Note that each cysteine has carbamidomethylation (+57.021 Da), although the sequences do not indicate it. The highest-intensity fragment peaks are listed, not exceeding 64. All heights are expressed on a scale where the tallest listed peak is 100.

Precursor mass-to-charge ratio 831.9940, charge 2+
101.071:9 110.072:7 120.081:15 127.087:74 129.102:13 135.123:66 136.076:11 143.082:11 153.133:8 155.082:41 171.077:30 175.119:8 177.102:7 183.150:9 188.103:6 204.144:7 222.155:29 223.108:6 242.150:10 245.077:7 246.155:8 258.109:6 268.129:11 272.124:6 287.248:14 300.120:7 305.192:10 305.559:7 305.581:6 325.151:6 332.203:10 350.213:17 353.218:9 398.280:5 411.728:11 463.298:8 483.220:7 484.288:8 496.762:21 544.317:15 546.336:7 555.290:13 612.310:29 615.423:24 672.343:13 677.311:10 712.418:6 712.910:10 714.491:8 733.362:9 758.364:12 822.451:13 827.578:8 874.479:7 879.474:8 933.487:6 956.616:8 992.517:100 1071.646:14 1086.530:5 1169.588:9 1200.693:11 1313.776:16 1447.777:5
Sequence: SK(+6)QLEDELVSLQK(+6)K(+6)
Match confidence: very high, 99%
Modified residues: a heavy SILAC label on K2, a heavy SILAC label on K13 and a heavy SILAC label on K14; Chemical formula: C53[13C]18H125N19O25; Theoretical neutral mass: 1661.9698 Da; From protein: Tropomyosin alpha-1 chain (Tpm1, P58771); Location: 36-49; Precursor neutral mass: 1661.973 Da; Order not fixed by the main ion series: S1-K2, S10-Q12
Identified fragments: 153.133 [y1], 287.248 [y2], 615.423 [y5], 714.491 [y6], 827.578 [y7], 956.616 [y8], 1071.646 [y9], 1200.693 [y10], 1313.776 [y11], 222.155 [b2], 350.213 [b3], 463.298 [b4], 135.123 [y1-H2O], 398.280 [y3-NH3], 712.418 [y12-H2O 2+], 712.910 [y12-NH3 2+], 204.144 [b2-H2O], 332.203 [b3-H2O], 101.071 [immonium Q]

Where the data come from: Sampled organism(s): Mus musculus. Conditions of this sample: treatment: pulsed SILAC heavy lysine diet. Digestion was done with trypsin. Fragmentation by HCD.